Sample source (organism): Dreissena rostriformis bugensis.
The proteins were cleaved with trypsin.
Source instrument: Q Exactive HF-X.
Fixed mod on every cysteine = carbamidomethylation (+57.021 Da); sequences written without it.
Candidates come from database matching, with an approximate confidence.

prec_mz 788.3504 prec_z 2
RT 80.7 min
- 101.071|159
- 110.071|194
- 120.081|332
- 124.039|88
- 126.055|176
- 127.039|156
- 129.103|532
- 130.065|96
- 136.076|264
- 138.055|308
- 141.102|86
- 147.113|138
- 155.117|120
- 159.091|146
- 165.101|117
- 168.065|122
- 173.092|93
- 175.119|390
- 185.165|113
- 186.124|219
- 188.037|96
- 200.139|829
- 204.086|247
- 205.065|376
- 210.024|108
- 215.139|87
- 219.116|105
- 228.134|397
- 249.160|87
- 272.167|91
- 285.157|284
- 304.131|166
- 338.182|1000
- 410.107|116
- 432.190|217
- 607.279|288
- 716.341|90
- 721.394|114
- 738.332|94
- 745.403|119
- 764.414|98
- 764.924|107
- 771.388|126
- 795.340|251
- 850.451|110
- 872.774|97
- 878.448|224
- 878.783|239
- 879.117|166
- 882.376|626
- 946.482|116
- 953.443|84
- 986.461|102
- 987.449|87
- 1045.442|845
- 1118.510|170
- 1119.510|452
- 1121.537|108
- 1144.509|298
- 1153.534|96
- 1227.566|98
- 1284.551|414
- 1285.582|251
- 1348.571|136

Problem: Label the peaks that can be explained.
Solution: 136.076 (immonium Y), 175.119 (y_1), 200.139 (a_2), 205.065 (internal GM[Oxidation]), 228.134 (b_2), 285.157 (b_3), 304.131 (internal GM[Oxidation]V), 338.182 (y_2), 432.190 (b_4), 607.279 (y_5), 738.332 (y_6), 795.340 (y_7), 882.376 (y_8), 1045.442 (y_9), 1144.509 (y_10), 1348.571 (y_12)

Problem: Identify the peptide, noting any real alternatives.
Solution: NIGM[Oxidation]VYSGMGPDYR, firm, 99%

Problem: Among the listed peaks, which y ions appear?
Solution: y1, y2, y5, y6, y7, y8, y9, y10 and y12.

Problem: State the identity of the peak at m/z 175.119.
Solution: What appears at m/z 175.119 is y_1, namely the last residue (R), charge 1+.

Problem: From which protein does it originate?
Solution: Proteasome subunit alpha type (DPMN_075789, A0A9D3YL62, Dreissena polymorpha), residues 70 to 83.

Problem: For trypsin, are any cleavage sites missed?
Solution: The peptide contains none.